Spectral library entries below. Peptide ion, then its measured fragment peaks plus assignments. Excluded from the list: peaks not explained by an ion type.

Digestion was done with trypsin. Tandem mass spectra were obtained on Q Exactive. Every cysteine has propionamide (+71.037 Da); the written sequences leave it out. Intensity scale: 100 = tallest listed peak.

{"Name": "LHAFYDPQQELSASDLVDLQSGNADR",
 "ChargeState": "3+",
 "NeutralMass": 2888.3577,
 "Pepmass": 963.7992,
 "peaks": [[101.072, 16, "imm. Q"], [110.072, 24, "imm. H"], [120.081, 26, "imm. F"], [136.076, 30, "imm. Y"], [159.077, 5, "int SA"], [175.119, 40, "y1"], [201.124, 13, "int LS"], [215.139, 5, "int EL-CO"], [226.119, 19, "int PQ"], [229.119, 11, "int DL"], [230.114, 9, "int QE-CO"], [242.150, 10, "int LQ"], [243.136, 10, "int EL"], [251.150, 26, "b2"], [258.109, 22, "int QE"], [316.150, 5, "int SDL"], [322.188, 20, "b3"], [354.176, 13, "int PQQ"], [371.191, 9, "int QEL"], [483.220, 11, "int PQQE"], [532.247, 24, "y5"], [550.763, 12, "b9^2"], [596.302, 4, "int PQQEL"], [615.282, 24, "b10^2"], [619.284, 70, "y6"], [632.316, 13, "b5"], [706.337, 10, "b12-H2O^2"], [715.341, 10, "b12^2"], [729.333, 12, "b6-H2O"], [730.320, 13, "y7-NH3"], [741.855, 8, "b13-H2O^2"], [747.344, 100, "b6"], [851.888, 5, "b15^2"], [860.421, 39, "y8"], [954.461, 12, "b8-H2O"], [958.434, 9, "y9-NH3"], [972.460, 24, "b8"], [975.452, 96, "y9"], [1074.517, 48, "y10"], [1100.522, 18, "b9"], [1187.603, 18, "y11"], [1229.554, 22, "b10"], [1302.620, 16, "y12"], [1342.652, 14, "b11"], [1389.656, 24, "y13"], [1460.695, 15, "y14"], [1547.745, 17, "y15"]]}
Estimated confidence: secure

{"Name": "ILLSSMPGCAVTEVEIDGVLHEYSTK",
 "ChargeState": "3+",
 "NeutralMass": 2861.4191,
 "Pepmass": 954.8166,
 "peaks": [[104.053, 7, "imm. M"], [110.072, 8, "imm. H"], [129.103, 6, "y1-H2O"], [136.076, 7, "imm. Y"], [147.113, 5, "y1"], [155.081, 4, "int PG"], [173.128, 5, "int LS-CO"], [183.113, 4, "int LS-H2O"], [199.181, 80, "a2"], [201.124, 13, "int LS"], [227.176, 100, "b2"], [248.161, 5, "y2"], [270.145, 26, "int LSS-H2O"], [288.102, 7, "int SSM-H2O"], [288.156, 10, "int LSS"], [296.198, 5, "int LLS-H2O"], [303.111, 4, "int GCA"], [306.112, 4, "int SSM"], [314.154, 7, "y5^2"], [314.208, 8, "int LLS"], [329.128, 23, "int PGC"], [335.193, 11, "y3"], [340.260, 14, "b3"], [345.160, 4, "int CAV"], [400.165, 37, "int PGCA"], [401.242, 4, "int LLSS"], [409.282, 4, "b4-H2O"], [419.195, 11, "int LSSM"], [427.294, 4, "b4"], [498.256, 15, "y4"], [499.234, 35, "int PGCAV"], [517.272, 4, "y9^2"], [600.279, 7, "int PGCAVT"], [764.359, 25, "y6"], [860.422, 5, "y15^2"], [877.443, 19, "y7"], [1033.531, 33, "y9"], [1100.543, 7, "y20-H2O^2"], [1109.544, 61, "y20^2"], [1148.561, 22, "y10"], [1261.647, 15, "y11"], [1372.672, 4, "y12-H2O"], [1390.687, 22, "y12"], [1489.754, 14, "y13"], [1618.810, 9, "y14"], [1719.849, 23, "y15"], [1818.924, 7, "y16"], [1889.959, 4, "y17"]]}
Estimated confidence: secure

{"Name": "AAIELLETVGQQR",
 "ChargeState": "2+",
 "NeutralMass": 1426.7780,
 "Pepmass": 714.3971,
 "peaks": [[102.055, 9, "imm. E"], [115.087, 7, "a2"], [143.081, 9, "b2"], [157.134, 7, "int AI-CO"], [158.093, 3, "y1-NH3"], [175.119, 20, "y1"], [183.113, 2, "int TV-H2O"], [185.129, 10, "int AI"], [186.087, 2, "int GQ"], [199.181, 6, "int LL-CO"], [201.123, 5, "int TV"], [213.087, 3, "int ET-H2O"], [215.139, 15, "int IE-CO"], [227.176, 7, "int LL"], [231.097, 2, "int ET"], [243.134, 45, "int IE"], [256.166, 34, "b3"], [286.150, 7, "y2-NH3"], [296.159, 5, "int AIE-H2O"], [303.177, 12, "y2"], [314.171, 14, "int AIE"], [326.172, 3, "int LET-H2O"], [338.208, 6, "int IEL-H2O"], [344.182, 2, "int LET"], [356.219, 15, "int IEL"], [367.196, 7, "b4-H2O"], [385.209, 55, "b4"], [413.218, 2, "int VGQQ"], [414.211, 2, "y3-NH3"], [427.257, 14, "int AIEL"], [431.238, 14, "y3"], [471.231, 5, "y4-NH3"], [480.284, 3, "b5-H2O"], [488.258, 58, "y4"], [498.292, 26, "b5"], [587.327, 32, "y5"], [611.380, 5, "b6"], [671.349, 2, "y6-NH3"], [688.374, 65, "y6"], [705.883, 2, "precursor-NH3^2"], [799.406, 14, "y7-H2O"], [817.417, 100, "y7"], [912.491, 5, "y8-H2O"], [913.480, 3, "y8-NH3"], [930.502, 99, "y8"], [1043.585, 49, "y9"], [1154.612, 5, "y10-H2O"], [1172.633, 35, "y10"]]}
Estimated confidence: secure

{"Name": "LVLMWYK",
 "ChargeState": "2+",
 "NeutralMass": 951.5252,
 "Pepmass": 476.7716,
 "peaks": [[104.053, 3, "imm. M"], [129.103, 12, "y1-H2O"], [130.086, 7, "y1-NH3"], [136.076, 7, "imm. Y"], [147.113, 17, "y1"], [159.092, 45, "imm. W"], [185.165, 100, "a2"], [213.160, 29, "b2"], [217.137, 9, "int LM-CO"], [245.132, 12, "int LM"], [290.132, 5, "int MW-CO"], [292.166, 4, "y2-H2O"], [310.176, 41, "y2"], [318.127, 11, "int MW"], [322.155, 15, "int WY-CO"], [326.244, 1, "b3"], [344.200, 4, "int VLM"], [350.150, 6, "int WY"], [431.211, 19, "int LMW"], [479.228, 3, "y3-NH3"], [481.192, 2, "int MWY"], [496.256, 32, "y3"], [530.281, 2, "int VLMW"], [594.273, 3, "int LMWY"], [627.297, 22, "y4"], [740.381, 43, "y5"], [839.451, 11, "y6"]]}
Estimated confidence: secure

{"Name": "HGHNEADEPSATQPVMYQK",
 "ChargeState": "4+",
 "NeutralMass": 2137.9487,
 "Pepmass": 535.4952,
 "peaks": [[101.072, 45, "imm. Q"], [102.056, 17, "imm. E"], [110.072, 32, "imm. H"], [129.103, 30, "y1-H2O"], [130.087, 12, "y1-NH3"], [136.076, 52, "imm. Y"], [141.066, 12, "int SA-H2O"], [147.113, 20, "y1"], [157.097, 16, "int PS-CO"], [159.077, 21, "int SA"], [167.082, 32, "int PS-H2O"], [169.134, 27, "int PV-CO"], [185.092, 19, "int PS"], [187.072, 14, "int AD"], [197.129, 34, "int PV"], [209.092, 5, "int EP-H2O"], [212.103, 8, "int TQ-H2O"], [223.599, 12, "b4^2"], [227.103, 9, "int EP"], [230.114, 14, "int TQ"], [244.093, 5, "int NE"], [257.161, 12, "y2-H2O"], [258.144, 21, "y2-NH3"], [275.172, 19, "y2"], [288.119, 38, "b5^2"], [292.131, 15, "int YQ"], [314.138, 16, "b3-H2O"], [323.638, 13, "b6^2"], [328.169, 26, "int PVM"], [332.148, 11, "b3"], [342.130, 9, "int DEP"], [372.641, 5, "b7-NH3^2"], [381.152, 69, "b7^2"], [383.203, 21, "y6^2"], [423.169, 9, "int MYQ"], [436.670, 9, "b8-H2O^2"], [438.234, 32, "y3"], [445.674, 100, "b8^2"], [491.233, 10, "int PVMY"], [494.198, 28, "b9^2"], [528.711, 67, "b10-H2O^2"], [537.718, 19, "b10^2"], [564.234, 11, "b11-H2O^2"], [569.277, 40, "y4"], [575.231, 10, "b5"], [614.753, 8, "b12-H2O^2"], [619.293, 11, "int PVMYQ"], [646.272, 18, "b6"], [668.344, 14, "y5"], [738.344, 16, "y13-H2O^2"], [761.293, 27, "b7"], [765.396, 91, "y6"], [862.344, 9, "a8"], [876.431, 16, "y7-NH3"], [890.339, 70, "b8"]]}
Estimated confidence: secure

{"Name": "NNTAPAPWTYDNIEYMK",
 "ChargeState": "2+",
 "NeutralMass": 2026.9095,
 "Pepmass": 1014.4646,
 "peaks": [[129.102, 5, "y1-H2O"], [130.086, 4, "y1-NH3"], [136.076, 8, "imm. Y"], [141.102, 8, "int AP-CO"], [147.113, 8, "y1"], [159.092, 4, "imm. W"], [169.098, 13, "int AP"], [201.098, 3, "a2"], [212.067, 19, "b2-NH3"], [216.098, 4, "int NT"], [229.094, 74, "b2"], [256.145, 11, "int PW-CO"], [278.153, 7, "y2"], [284.140, 15, "int PW"], [302.147, 3, "a3"], [312.130, 100, "b3-H2O"], [313.119, 7, "b3-NH3"], [330.141, 31, "b3"], [367.177, 3, "int PWT-H2O"], [383.168, 42, "b4-H2O"], [385.187, 7, "int PWT"], [401.179, 7, "b4"], [441.218, 11, "y3"], [452.230, 3, "int PAPW"], [480.220, 3, "b5-H2O"], [498.232, 3, "b5"], [552.246, 5, "b6-NH3"], [570.258, 10, "y4"], [663.278, 11, "int PWTYD"], [683.346, 5, "y5"], [716.337, 3, "int PAPWTY"], [721.324, 5, "y11-H2O^2"], [730.333, 24, "y11^2"], [777.317, 6, "int PWTYDN"], [797.387, 17, "y6"], [891.420, 5, "y15-H2O^2"], [912.411, 12, "y7"], [1075.482, 14, "y8"], [1176.526, 28, "y9"], [1362.603, 9, "y10"], [1442.641, 4, "y11-NH3"], [1459.661, 48, "y11"], [1530.704, 6, "y12"], [1610.732, 5, "y13-NH3"], [1627.751, 49, "y13"], [1698.779, 5, "y14"]]}
Estimated confidence: secure